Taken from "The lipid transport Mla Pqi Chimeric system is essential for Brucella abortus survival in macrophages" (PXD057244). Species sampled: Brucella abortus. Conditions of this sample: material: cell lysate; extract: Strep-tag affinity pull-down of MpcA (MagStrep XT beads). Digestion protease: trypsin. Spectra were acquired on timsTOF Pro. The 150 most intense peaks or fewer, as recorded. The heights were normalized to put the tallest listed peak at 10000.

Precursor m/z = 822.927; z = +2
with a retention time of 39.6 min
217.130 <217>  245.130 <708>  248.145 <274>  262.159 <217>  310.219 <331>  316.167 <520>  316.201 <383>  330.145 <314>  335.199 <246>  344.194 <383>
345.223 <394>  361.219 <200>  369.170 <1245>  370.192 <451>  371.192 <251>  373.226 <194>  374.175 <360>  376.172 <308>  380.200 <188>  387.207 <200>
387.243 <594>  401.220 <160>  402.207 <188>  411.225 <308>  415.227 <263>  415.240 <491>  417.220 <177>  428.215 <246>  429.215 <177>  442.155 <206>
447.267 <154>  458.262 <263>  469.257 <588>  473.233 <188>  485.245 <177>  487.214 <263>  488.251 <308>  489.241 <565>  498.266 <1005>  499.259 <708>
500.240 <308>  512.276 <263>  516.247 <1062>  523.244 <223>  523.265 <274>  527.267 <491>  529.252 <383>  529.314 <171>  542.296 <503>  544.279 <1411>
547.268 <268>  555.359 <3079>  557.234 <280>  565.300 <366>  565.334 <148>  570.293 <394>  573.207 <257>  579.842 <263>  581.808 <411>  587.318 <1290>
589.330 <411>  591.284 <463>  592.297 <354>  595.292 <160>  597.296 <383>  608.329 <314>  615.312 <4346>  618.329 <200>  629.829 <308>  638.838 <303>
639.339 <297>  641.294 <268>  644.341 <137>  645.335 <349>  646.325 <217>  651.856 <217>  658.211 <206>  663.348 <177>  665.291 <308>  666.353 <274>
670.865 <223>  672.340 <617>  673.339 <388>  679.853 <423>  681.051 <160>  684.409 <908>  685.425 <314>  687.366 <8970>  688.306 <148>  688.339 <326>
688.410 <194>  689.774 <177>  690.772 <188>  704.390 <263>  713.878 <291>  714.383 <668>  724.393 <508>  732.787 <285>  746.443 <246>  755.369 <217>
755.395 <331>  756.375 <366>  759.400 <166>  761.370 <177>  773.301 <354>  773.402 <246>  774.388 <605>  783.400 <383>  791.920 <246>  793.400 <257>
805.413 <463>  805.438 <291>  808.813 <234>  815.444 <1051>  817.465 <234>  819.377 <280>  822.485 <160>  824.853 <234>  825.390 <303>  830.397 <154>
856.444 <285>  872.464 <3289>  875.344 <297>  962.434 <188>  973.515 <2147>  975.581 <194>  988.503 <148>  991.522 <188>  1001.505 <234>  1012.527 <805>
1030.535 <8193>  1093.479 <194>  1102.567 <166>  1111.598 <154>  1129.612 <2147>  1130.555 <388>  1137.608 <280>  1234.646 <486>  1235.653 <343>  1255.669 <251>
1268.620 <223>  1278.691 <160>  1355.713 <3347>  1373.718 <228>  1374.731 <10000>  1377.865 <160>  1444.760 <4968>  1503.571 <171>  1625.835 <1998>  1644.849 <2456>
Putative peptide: AEAPFVGTGMEPIVAR [99%]
PTMs: none | Formula: C73H117N19O22S | Calculated mass: 1643.8341 Da | Backbone bonds with an ion: 11 of 15 | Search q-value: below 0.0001 | Protein match: DNA-directed RNA polymerase subunit beta (rpoB, Q57CP8) | Protein's organism: Brucella abortus | Precursor neutral mass: 1643.839 Da
Peak annotations:
internal PF	245.130
internal APF	316.167
internal PFV	344.194
y3	345.223
b4	369.170
internal PFVG	401.220
a5	488.251
b5	516.247
y5	555.359
y11 2+	565.300
a6	587.318
b6-H2O	597.296
b6	615.312
y12-H2O 2+	629.829
y12 2+	638.838
y12 2+ M+1	639.339
a7	644.341
b7	672.340
b7 M+1	673.339
y6	684.409
y13 2+	687.366
y14-H2O 2+	713.878
b8-H2O	755.369
y7	815.444
b9	830.397
y8	872.464
y9	973.515
y10-H2O	1012.527
y10	1030.535
y11-H2O	1111.598
y11	1129.612
y13-H2O	1355.713
y13	1373.718
y14	1444.760
precursor	1644.849